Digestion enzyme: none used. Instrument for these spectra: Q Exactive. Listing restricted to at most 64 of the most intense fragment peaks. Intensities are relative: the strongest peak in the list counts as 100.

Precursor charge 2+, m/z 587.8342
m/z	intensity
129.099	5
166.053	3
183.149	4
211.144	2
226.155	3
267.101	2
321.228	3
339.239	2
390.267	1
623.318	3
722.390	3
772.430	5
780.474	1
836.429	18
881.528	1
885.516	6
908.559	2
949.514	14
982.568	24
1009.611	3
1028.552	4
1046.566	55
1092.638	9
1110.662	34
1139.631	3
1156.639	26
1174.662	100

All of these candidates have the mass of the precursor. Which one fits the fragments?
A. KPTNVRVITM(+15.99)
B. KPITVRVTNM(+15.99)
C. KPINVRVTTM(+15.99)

Answer: C
How many b and y ions does each candidate match? 7 for A, 7 for B and 11 for C.

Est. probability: 99%
Fragment annotation: 166.053 (y1), 226.155 (b2), 267.101 (y2), 321.228 (b3-H2O), 339.239 (b3), 623.318 (y5), 722.390 (y6), 772.430 (y7-CH4SO), 836.429 (y7), 885.516 (y8-CH4SO), 908.559 (b8), 949.514 (y8), 982.568 (y9-CH4SO), 1009.611 (b9), 1028.552 (y9-H2O), 1046.566 (y9), 1174.662 (precursor)